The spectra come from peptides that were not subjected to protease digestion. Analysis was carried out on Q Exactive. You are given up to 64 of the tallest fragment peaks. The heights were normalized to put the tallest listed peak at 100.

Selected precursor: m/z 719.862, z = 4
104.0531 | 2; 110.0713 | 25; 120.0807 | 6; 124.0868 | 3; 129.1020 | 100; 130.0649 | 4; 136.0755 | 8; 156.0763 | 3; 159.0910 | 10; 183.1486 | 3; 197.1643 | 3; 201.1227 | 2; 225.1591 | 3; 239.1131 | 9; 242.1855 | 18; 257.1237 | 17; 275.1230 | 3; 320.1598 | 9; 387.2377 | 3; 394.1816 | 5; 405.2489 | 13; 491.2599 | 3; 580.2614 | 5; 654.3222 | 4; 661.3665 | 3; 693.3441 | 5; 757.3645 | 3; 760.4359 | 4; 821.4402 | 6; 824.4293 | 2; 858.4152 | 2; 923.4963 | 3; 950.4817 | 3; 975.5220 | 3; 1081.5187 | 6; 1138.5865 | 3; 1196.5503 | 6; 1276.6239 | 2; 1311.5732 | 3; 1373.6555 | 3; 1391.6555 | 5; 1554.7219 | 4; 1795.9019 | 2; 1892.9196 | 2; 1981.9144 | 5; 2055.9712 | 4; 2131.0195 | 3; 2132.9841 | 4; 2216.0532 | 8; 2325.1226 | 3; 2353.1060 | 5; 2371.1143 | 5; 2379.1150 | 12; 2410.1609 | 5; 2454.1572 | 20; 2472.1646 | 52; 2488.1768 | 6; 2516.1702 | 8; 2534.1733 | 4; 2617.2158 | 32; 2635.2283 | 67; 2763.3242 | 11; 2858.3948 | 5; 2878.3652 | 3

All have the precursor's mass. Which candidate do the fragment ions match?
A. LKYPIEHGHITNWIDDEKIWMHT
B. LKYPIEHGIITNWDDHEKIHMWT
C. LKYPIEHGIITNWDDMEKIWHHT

Final answer: C, LKYPIEHGIITNWDDMEKIWHHT. Looking at matched b and y ions, we get 7 for A, 10 for B and 17 for C.

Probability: 99%
Fragment annotation:
- 257.1237: y2
- 394.1816: y3
- 580.2614: y4
- 693.3441: y5
- 821.4402: y6
- 950.4817: y7
- 1081.5187: y8
- 1196.5503: y9
- 1311.5732: y10
- 2132.9841: y17
- 2472.1646: y20
- 2635.2283: y21
- 2763.3242: y22
- 242.1855: b2
- 405.2489: b3
- 1795.9019: b15
- 2055.9712: b17
- 239.1131: y2-H2O
- 2454.1572: y20-H2O
- 2617.2158: y21-H2O
- 1373.6555: y22-NH3++
- 225.1591: b2-NH3
- 387.2377: b3-H2O
- 275.1230: int HH
- 104.0531: M immonium
- 110.0713: H immonium
- 136.0755: Y immonium
- 159.0910: W immonium